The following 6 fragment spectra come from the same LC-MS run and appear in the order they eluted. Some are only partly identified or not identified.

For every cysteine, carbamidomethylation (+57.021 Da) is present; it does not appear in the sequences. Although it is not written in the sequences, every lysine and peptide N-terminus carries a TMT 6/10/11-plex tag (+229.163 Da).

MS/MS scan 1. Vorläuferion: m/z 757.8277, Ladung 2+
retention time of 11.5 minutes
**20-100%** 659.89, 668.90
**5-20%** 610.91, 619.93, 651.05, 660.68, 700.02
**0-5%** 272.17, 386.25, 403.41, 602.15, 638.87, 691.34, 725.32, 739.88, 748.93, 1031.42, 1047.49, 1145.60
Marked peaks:
272.17  y2
386.25  b1
1031.42  y8-H3PO4
691.34  b3-H2O
1145.60  b7-H3PO4
748.93  precursor-H2O++
ID: RS(ph)RS(ph)LSS(ph)PR (low); RS(ph)RSLS(ph)S(ph)PR (very low); RSRS(ph)LS(ph)S(ph)PR (very low); RS(ph)RS(ph)LS(ph)SPR (very low)
Measured neutral mass: 1513.641 Da

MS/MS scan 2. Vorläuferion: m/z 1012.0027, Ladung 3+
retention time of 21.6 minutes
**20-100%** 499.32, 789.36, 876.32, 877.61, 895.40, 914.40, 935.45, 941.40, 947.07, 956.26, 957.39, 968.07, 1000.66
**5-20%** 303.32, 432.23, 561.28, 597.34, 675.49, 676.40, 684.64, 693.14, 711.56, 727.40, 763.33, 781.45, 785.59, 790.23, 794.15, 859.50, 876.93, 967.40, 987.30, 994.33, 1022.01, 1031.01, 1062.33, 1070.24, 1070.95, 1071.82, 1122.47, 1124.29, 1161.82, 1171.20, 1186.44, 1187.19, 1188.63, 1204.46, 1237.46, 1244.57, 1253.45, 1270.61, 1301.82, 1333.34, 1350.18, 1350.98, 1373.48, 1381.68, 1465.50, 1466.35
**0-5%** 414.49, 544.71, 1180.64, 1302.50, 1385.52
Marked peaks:
303.32  y2
432.23  y3
561.28  y4
789.36  y6
876.32  y7
1186.44  y9
785.59  y12++
987.30  y15++
1070.24  y16++
597.34  b3
781.45  b5
895.40  b6
1062.33  b7
1465.50  b10
1237.46  b18++
1301.82  b19++
544.71  y9-H3PO4++
1385.52  y11-NH3
1161.82  y18-H2O++
499.32  b3-H3PO4
763.33  b5-H2O
1204.46  b8-H2O
1031.01  b15-H3PO4++
1188.63  b18-H3PO4++
1381.68  b21-H3PO4++
790.23  y6 13C
1466.35  b10 13C
ID: EAS(ph)PSNS(ph)CQDS(ph)TDT(ph)ESNNEEQR (very low); EAS(ph)PSNS(ph)CQDST(ph)DT(ph)ESNNEEQR (very low); EAS(ph)PSNSCQDS(ph)T(ph)DT(ph)ESNNEEQR (very low); EAS(ph)PSNS(ph)CQDS(ph)T(ph)DTESNNEEQR (very low)
Measured neutral mass: 3032.986 Da

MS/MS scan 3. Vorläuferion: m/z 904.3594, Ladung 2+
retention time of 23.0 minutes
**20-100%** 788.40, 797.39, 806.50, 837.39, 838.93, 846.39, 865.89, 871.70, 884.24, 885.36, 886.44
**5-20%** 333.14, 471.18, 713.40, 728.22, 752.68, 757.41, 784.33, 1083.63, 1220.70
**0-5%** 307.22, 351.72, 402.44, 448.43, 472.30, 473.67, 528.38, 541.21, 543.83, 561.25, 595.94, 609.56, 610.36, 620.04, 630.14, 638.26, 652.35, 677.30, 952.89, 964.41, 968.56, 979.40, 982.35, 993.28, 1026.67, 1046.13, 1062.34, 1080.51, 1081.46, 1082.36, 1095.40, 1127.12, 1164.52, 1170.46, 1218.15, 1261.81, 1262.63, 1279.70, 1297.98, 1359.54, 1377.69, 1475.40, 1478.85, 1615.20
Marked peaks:
333.14  y3
448.43  y4
561.25  y5
728.22  y6
1095.40  y9
402.44  b2
713.40  b5
979.40  b7
1080.51  b8
1475.40  b11
630.14  y6-H3PO4
471.18  b3-H3PO4
528.38  b4-H3PO4
982.35  b8-H3PO4
1062.34  b8-H2O
1262.63  b10-H3PO4
1377.69  b11-H3PO4
472.30  b3-H3PO4 13C
ID: TAS(ph)GSS(ph)VTS(ph)LDGTR (low); TASGS(ph)S(ph)VTS(ph)LDGTR (very low); T(ph)ASGSS(ph)VTS(ph)LDGTR (very low)
Measured neutral mass: 1806.704 Da

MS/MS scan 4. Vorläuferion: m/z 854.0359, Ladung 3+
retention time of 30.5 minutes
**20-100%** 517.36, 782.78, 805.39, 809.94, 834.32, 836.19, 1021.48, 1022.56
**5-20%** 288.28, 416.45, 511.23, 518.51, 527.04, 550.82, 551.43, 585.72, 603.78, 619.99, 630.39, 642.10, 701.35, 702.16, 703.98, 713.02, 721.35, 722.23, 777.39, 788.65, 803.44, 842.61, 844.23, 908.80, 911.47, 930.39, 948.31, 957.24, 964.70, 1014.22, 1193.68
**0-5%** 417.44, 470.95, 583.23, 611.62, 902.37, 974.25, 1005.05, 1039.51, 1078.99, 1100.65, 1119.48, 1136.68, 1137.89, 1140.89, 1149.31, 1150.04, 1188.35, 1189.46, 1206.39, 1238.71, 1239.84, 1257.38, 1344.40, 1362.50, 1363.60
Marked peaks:
288.28  y2
416.45  y3
517.36  y4
630.39  y5
701.35  y6
788.65  y7
1100.65  y10
550.82  y10++
722.23  b4
1119.48  b8
1206.39  b9
930.39  b15++
1193.68  b20++
805.39  y15-H2O++
1021.48  b8-H3PO4
1362.50  b11-H3PO4
721.35  b5-H3PO4 or y13++
518.51  y4 13C
1363.60  b11-H3PO4 13C
ID: T(ph)GSS(ph)PNSVSSS(ph)PTNSAITQLR (very low); TGSS(ph)PNS(ph)VSSS(ph)PTNSAITQLR (very low); TGS(ph)S(ph)PNSVSSS(ph)PTNSAITQLR (very low); T(ph)GSSPNS(ph)VSSS(ph)PTNSAITQLR (very low)
Measured neutral mass: 2559.086 Da

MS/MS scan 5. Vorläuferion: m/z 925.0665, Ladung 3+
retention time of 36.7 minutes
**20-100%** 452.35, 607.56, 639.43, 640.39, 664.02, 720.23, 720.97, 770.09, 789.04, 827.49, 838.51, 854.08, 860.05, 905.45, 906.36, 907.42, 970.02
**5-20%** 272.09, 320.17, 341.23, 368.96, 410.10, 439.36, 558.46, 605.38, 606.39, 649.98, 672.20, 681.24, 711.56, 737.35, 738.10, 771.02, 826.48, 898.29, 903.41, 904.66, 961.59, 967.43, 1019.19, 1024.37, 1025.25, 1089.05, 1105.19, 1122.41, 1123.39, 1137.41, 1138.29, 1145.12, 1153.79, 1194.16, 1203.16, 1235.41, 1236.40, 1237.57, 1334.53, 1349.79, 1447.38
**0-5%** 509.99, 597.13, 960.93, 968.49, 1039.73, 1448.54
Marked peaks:
272.09  y2
439.36  y3
597.13  y5
1122.41  y9
1235.41  y10
1334.53  y11
1447.38  y12
838.51  y14++
1019.19  y17++
737.35  b4
607.56  b8++
664.02  b9++
770.09  b11++
826.48  b12++
967.43  b14++
1089.05  b16++
341.23  y3-H3PO4
1137.41  y10-H3PO4
1349.79  y12-H3PO4
961.59  y16-H2O++
970.02  y17-H3PO4++
639.43  b4-H3PO4
320.17  b4-H3PO4++
368.96  b5-H3PO4++
903.41  b6-H3PO4
452.35  b6-H3PO4++
558.46  b8-H3PO4++
711.56  b10-H2O++
720.23  b10++ or b4-NH3
640.39  b4-H3PO4 13C
1123.39  y9 13C
1138.29  y10-H3PO4 13C
1448.54  y12 13C
ID: GRLT(ph)PS(ph)PDIIVLS(ph)DNEASS(ph)PR (medium); GRLT(ph)PS(ph)PDIIVLS(ph)DNEAS(ph)SPR (very low); GRLT(ph)PS(ph)PDIIVLSDNEAS(ph)S(ph)PR (very low)
Measured neutral mass: 2772.178 Da

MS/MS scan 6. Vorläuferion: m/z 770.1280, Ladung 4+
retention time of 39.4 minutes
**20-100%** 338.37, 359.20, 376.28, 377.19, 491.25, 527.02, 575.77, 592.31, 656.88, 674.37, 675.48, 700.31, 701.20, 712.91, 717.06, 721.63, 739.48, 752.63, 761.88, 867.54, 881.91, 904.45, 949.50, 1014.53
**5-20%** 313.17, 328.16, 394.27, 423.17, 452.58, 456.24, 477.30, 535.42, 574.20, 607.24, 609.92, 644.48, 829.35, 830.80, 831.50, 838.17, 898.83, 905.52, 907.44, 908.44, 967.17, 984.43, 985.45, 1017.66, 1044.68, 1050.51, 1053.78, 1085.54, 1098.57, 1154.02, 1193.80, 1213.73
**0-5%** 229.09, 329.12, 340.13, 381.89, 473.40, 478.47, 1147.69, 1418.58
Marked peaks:
376.28  y1
477.30  y2
675.48  y4
338.37  y4++
527.02  y7++
575.77  y8++
830.80  y12++
904.45  b6
1017.66  b7
838.17  b13++
881.91  b14++
359.20  y1-NH3
609.92  y9-H3PO4++
674.37  b4-H2O
700.31  b11-H2O++
478.47  y2 13C
905.52  b6 13C
ID: TPS(ph)PLVLEGTIEQSS(ph)PPLS(ph)PTTK (very low); T(ph)PSPLVLEGTIEQSS(ph)PPLS(ph)PTTK (very low); T(ph)PS(ph)PLVLEGTIEQSS(ph)PPLSPTTK (very low); T(ph)PS(ph)PLVLEGTIEQSSPPLS(ph)PTTK (very low)
Measured neutral mass: 3076.483 Da

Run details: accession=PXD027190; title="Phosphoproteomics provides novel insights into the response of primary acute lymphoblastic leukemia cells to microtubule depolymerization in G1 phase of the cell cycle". Material from Homo sapiens was analysed. Sample details: strain: ALL-5 primary acute lymphoblastic leukemia cells; material: cells (G1 phase, elutriated); health: acute lymphoblastic leukemia; medium: Iscove's Modified Dulbecco's Medium with supplements; extract: phosphopeptide enriched (TiO2 and Fe-NTA). Enzymatic digestion was performed using trypsin. Instrument for these spectra: Orbitrap Fusion Lumos. Fragment tolerance: 0.5 m/z.